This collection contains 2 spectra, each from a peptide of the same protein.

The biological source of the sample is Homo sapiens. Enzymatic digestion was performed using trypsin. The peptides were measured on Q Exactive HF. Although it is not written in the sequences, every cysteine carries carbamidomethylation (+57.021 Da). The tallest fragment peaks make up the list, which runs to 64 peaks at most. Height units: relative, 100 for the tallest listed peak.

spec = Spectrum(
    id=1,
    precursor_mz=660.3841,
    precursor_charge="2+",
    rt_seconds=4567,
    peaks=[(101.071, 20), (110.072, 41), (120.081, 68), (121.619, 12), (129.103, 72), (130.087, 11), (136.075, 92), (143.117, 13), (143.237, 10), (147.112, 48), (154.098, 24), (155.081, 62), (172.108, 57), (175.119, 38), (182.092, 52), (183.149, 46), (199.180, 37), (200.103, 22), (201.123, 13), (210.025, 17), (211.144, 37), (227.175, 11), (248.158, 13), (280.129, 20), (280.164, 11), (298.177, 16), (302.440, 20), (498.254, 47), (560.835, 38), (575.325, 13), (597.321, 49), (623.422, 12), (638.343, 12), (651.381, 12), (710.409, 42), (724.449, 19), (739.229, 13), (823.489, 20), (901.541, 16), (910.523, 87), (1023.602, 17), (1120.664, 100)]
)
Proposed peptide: QAPLSLLVSYTK
Match probability: 0.99
Also possible: -
Peak assignments: y10 at 1120.664 | Y immonium at 136.075 | y8 at 910.523 | y1-H2O at 129.103 | a2 at 172.108 | b2-H2O at 182.092 | y5 at 597.321 | y1 at 147.112 | y4 at 498.254 | int PL-CO at 183.149 | y6 at 710.409 | y10++ at 560.835 | int PL at 211.144 | int LL-CO at 199.180 | b2 at 200.103 | b3-NH3 at 280.129 | y7 at 823.489 | a1 at 101.071 | y9 at 1023.602 | int PLS at 298.177 | y2 at 248.158 | int LS at 201.123 | precursor-H2O++ at 651.381 | y1-NH3 at 130.087 | int PLS-H2O at 280.164 | int LL at 227.175

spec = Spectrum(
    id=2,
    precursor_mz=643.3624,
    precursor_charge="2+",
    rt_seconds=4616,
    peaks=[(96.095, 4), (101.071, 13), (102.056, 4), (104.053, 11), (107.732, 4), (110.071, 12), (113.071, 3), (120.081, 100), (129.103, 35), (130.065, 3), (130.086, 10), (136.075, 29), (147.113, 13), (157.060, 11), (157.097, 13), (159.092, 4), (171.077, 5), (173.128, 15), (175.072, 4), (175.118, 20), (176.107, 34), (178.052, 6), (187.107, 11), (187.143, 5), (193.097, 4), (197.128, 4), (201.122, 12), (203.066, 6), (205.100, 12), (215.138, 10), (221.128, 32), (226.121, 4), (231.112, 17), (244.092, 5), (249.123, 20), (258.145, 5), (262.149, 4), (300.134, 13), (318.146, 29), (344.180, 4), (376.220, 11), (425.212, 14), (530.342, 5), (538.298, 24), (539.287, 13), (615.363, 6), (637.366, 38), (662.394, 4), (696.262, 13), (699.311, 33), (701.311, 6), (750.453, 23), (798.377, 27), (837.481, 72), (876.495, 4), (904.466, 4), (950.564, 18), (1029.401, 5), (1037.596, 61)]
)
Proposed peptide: FTSLSLVLYSR
Match probability: 0.99
Also possible: -
Peak assignments: F immonium at 120.081 | y7 at 837.481 | y9 at 1037.596 | y5 at 637.366 | a2 at 221.128 | b3-H2O at 318.146 | Y immonium at 136.075 | y4 at 538.298 | y6 at 750.453 | y1 at 175.118 | b2 at 249.123 | y8 at 950.564 | b2-H2O at 231.112 | int SL-CO at 173.128 | y3 at 425.212 | int SL at 201.122 | int VLY at 376.220 | y2 at 262.149

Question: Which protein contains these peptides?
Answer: Vitamin D-binding protein (GC, P02774).

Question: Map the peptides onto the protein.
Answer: FTSLSLVLYSR (40-50), QAPLSLLVSYTK (169-180).

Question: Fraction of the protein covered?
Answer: Coverage: 23 of 474 residues, 5%.